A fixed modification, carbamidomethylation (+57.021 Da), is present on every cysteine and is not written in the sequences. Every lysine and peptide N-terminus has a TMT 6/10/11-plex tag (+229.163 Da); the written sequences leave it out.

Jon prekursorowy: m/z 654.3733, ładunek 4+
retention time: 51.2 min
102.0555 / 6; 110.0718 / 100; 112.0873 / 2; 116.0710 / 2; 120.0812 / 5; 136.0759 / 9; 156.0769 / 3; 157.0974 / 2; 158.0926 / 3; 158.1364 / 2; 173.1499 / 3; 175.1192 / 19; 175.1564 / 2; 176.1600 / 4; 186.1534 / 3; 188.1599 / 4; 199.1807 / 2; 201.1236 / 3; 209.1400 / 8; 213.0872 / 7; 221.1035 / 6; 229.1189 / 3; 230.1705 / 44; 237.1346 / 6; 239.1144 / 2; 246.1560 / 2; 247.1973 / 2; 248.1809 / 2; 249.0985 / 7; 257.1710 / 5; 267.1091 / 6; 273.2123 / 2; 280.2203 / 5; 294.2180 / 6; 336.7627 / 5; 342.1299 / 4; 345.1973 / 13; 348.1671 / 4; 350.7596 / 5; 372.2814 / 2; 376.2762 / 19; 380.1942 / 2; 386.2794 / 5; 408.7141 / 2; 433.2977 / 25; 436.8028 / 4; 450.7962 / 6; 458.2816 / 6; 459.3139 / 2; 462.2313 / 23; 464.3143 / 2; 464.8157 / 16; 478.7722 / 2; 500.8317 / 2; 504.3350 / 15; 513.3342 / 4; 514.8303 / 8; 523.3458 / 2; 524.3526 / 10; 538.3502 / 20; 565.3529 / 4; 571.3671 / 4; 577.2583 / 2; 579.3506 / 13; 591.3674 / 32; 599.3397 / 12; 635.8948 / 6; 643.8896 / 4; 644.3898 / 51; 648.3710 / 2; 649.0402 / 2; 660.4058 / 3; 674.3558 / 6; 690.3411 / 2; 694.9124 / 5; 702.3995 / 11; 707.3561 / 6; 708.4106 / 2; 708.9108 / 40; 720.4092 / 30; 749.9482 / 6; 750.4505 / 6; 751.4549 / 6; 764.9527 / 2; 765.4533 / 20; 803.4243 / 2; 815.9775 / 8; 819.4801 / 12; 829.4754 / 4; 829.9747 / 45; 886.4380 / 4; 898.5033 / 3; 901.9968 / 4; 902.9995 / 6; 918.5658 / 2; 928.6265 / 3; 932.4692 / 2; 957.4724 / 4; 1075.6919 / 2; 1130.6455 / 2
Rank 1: DILKFPDELEHVESAGK (prob. 0.99)
Mods: only the fixed ones
Cleavages seen: 15 of 16
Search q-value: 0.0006
Protein match: Protein diaphanous homolog 2 (Diaph2, O70566)
Position in protein: 887-903
Interpreted peaks: 376.2762 = y1, 433.2977 = y2, 504.3350 = y3, 591.3674 = y4, 720.4092 = y5, 819.4801 = y6, 478.7722 = y7++, 345.1973 = b1, 458.2816 = b2, 571.3671 = b3, 928.6265 = b4, 464.8157 = b4++, 1075.6919 = b5, 538.3502 = b5++, 644.3898 = b7++, 708.9108 = b8++, 765.4533 = b9++, 829.9747 = b10++, 898.5033 = b11++, 599.3397 = b11+++, 702.3995 = y5-H2O, 201.1236 = internal VE-CO, 209.1400 = internal HV-CO, 213.0872 = internal PD, 229.1189 = internal VE, 237.1346 = internal HV, 239.1144 = internal EH-CO, 249.0985 = internal EH-H2O, 267.1091 = internal EH, 342.1299 = internal PDE, 380.1942 = internal LEH, 102.0555 = imm. E, 110.0718 = imm. H, 120.0812 = imm. F, 230.1705 = cleaved tag

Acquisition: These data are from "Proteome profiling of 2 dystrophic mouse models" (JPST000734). The sample was taken from Mus musculus. Recorded for this sample: strain: C57BL/6 background; material: tibialis anterior muscle; health: mixed: healthy and Duchenne muscular dystrophy models; time: 16 weeks of age; multiplexed genotypes: wild type, mdx, mdx52 (3 mice each); fraction: IEF fraction 46. Enzymatic digestion was performed using trypsin. The measurements used Q Exactive as the mass spectrometer and HCD for fragmentation.